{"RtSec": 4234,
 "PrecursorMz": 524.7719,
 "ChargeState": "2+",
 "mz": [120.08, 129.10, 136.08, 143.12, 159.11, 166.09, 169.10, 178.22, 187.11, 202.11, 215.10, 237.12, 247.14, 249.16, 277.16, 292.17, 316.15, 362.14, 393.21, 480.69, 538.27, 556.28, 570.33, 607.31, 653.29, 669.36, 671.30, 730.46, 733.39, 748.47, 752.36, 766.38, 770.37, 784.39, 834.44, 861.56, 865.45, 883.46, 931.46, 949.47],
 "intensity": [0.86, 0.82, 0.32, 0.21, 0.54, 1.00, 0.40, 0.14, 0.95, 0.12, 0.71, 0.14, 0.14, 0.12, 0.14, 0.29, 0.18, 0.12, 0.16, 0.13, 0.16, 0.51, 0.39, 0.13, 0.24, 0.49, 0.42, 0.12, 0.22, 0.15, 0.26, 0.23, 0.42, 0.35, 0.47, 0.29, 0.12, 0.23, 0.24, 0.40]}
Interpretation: VDTYKYLF, probability 0.99
Modifications: none | Error: +1.5 ppm | Share of listed intensity explained: 60% | Cleavages seen: 7 of 7 | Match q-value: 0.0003 | Protein match: mRNA turnover protein 4 homolog (MRTO4, Q9UKD2) | Species: Homo sapiens | Precursor neutral mass: 1047.529 Da
Peak labels: 120.08 -> Imm-F; 136.08 -> Imm-Y; 166.09 -> y1; 187.11 -> a2; 215.10 -> b2; 277.16 -> y4-NH3++; 292.17 -> int(YK); 316.15 -> b3; 393.21 -> int(TYK); 556.28 -> int(TYKY); 570.33 -> y4; 607.31 -> b5; 733.39 -> y5; 752.36 -> b6-H2O; 770.37 -> b6; 834.44 -> y6; 865.45 -> b7-H2O; 883.46 -> b7; 931.46 -> y7-H2O; 949.47 -> y7

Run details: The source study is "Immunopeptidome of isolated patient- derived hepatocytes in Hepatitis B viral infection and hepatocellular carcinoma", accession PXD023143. The sample comes from Homo sapiens. Sample details: extract: HLA-I bound peptides (immunoprecipitation). No enzymatic digestion preceded the measurement of these peptides. Tandem mass spectra were obtained on Orbitrap Fusion Lumos by means of HCD fragmentation.